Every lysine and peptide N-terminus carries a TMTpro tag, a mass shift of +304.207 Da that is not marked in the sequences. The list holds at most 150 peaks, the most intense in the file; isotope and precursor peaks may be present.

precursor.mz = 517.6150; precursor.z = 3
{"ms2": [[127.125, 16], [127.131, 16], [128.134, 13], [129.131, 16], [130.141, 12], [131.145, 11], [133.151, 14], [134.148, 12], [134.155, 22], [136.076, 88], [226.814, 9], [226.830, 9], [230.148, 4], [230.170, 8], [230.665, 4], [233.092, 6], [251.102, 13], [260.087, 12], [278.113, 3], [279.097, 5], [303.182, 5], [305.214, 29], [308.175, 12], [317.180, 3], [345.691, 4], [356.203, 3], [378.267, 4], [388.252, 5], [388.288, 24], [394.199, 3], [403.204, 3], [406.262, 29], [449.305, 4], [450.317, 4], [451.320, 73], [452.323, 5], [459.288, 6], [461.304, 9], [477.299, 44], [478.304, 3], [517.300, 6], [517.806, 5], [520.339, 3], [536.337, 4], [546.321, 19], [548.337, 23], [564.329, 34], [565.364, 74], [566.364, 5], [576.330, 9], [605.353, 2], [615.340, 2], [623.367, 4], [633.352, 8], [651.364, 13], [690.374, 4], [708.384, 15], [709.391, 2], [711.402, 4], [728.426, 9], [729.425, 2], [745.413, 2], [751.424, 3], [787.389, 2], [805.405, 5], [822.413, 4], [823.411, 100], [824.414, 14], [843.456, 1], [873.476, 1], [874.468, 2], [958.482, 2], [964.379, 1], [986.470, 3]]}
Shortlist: {"TASSGDYNK": "99%"}
Modified residues: only the fixed ones
Theoretical neutral mass: 1549.8233 Da
Precursor mass error: -0.1 ppm
Intensity explained: 84%
Backbone bonds with an ion: 8 of 8
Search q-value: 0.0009
Neutral mass: 1549.823 Da
Order not shown by the fragments: none
Fragment matches:
451.320,y1 +K
565.364,y2 +N
728.426,y3 +Y
843.456,y4 +D
406.262,b1 +T
477.299,b2 +A
564.329,b3 +S
651.364,b4 +S
708.384,b5 +G
823.411,b6 +D
986.470,b7 +Y
548.337,y2-NH3
711.402,y3-NH3
356.203,y3-NH3²⁺
459.288,b2-H2O
546.321,b3-H2O
633.352,b4-H2O
690.374,b5-H2O
805.405,b6-H2O
378.267,a1
449.305,a2
536.337,a3
623.367,a4
958.482,a7
251.102,DY-CO internal
260.087,SGD internal
278.113,YN internal
279.097,DY internal
136.076,imm. Y
305.214,tag ion
127.125,reporter ion
127.131,reporter ion
128.134,reporter ion
129.131,reporter ion
130.141,reporter ion
131.145,reporter ion
133.151,reporter ion
134.148,reporter ion
134.155,reporter ion
452.323,y1 M+1
478.304,b2 M+1
566.364,y2 M+1
709.391,b5 M+1
729.425,y3 M+1
824.414,b6 M+1

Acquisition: Proteolysis was carried out with trypsin. Acquisition instrument: Orbitrap Fusion Lumos.